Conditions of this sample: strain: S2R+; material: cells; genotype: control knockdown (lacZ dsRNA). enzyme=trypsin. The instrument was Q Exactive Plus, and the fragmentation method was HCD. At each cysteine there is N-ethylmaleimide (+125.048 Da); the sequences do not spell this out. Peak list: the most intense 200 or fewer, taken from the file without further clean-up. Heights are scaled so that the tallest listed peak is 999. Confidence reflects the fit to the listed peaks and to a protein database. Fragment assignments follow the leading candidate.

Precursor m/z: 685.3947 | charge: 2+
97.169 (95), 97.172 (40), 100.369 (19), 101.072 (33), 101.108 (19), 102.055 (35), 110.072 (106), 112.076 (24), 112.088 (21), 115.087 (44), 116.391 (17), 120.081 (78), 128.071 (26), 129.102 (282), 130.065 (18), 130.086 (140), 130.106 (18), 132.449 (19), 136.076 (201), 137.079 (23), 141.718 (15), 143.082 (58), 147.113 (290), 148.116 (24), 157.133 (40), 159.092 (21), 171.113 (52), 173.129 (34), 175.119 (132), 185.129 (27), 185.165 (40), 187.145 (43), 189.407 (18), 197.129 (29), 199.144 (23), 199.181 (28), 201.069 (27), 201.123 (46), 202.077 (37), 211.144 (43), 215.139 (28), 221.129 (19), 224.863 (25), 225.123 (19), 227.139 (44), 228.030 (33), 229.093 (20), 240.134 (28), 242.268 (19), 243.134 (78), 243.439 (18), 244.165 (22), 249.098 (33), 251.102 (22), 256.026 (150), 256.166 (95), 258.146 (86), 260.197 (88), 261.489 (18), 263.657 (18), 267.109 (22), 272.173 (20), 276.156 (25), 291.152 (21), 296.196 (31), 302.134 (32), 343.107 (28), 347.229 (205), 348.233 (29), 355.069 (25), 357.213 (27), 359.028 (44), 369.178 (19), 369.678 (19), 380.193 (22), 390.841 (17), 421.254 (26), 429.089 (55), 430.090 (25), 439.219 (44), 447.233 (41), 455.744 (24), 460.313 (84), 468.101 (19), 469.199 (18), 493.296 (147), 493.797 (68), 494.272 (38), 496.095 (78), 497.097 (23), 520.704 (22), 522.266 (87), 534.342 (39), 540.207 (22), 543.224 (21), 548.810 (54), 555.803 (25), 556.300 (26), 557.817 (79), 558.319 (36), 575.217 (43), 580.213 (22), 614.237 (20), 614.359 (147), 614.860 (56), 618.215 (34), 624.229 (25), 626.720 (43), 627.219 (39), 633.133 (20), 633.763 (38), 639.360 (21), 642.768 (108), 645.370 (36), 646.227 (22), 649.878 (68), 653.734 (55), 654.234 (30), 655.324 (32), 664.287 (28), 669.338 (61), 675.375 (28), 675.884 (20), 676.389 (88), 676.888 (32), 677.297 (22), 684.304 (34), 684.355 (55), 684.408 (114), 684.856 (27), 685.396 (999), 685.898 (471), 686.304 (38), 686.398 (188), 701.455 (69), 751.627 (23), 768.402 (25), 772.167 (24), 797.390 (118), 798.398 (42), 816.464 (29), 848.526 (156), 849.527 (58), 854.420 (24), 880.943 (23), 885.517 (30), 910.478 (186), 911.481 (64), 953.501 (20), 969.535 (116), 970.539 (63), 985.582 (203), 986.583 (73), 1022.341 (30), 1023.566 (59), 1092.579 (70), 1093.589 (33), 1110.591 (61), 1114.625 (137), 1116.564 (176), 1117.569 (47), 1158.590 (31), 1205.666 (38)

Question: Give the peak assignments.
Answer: 147.11 is y1 +K, 260.20 is y2 +L, 347.23 is y3 +S, 460.31 is y4 +I, 701.46 is y6 +QI, 848.53 is y7 +F, 985.58 is y8 +H, 493.30 is y8^2+, 1114.63 is y9 +E, 557.82 is y9^2+, 614.36 is y10^2+ +I, 649.88 is y11^2+ +A, 143.08 is b2 +AA, 256.17 is b3 +I, 522.27 is b5 +EH, 669.34 is b6 +F, 797.39 is b7 +Q, 910.48 is b8 +I, 455.74 is b8^2+, 1023.57 is b9 +I, 1110.59 is b10 +S, 555.80 is b10^2+, 129.10 is y1-H2O, 130.09 is y1-NH3, 548.81 is y9-H2O^2+, 447.23 is b8-NH3^2+, 1092.58 is b10-H2O, 1205.67 is b11-H2O, 115.09 is a2, 494.27 is a5, 676.39 is prec-H2O^2+, 685.40 is prec^2+, 157.13 is internal AI-CO, 173.13 is internal IS-CO, 185.13 is internal AI, 201.12 is internal IS, 215.14 is internal IE-CO, 225.12 is internal IE-H2O, 243.13 is internal IE, 249.10 is internal EH-H2O, 267.11 is internal EH, 380.19 is internal IEH, 101.07 is immonium Q, 101.11 is immonium K, 102.06 is immonium E, 110.07 is immonium H, 120.08 is immonium F, 130.11 is y1-H2O isotope, 148.12 is y1 isotope, 348.23 is y3 isotope, 493.80 is y8^2+ isotope, 556.30 is b10^2+ isotope, 558.32 is y9^2+ isotope, 614.86 is y10^2+ isotope, 676.89 is prec-H2O^2+ isotope, 685.90 is prec^2+ isotope, 686.40 is prec^2+ 2nd isotope, 798.40 is b7 isotope, 849.53 is y7 isotope, 911.48 is b8 isotope, 986.58 is y8 isotope, 1093.59 is b10-H2O isotope

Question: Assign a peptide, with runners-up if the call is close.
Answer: AAIEHFQIISLK
Est. probability: 0.99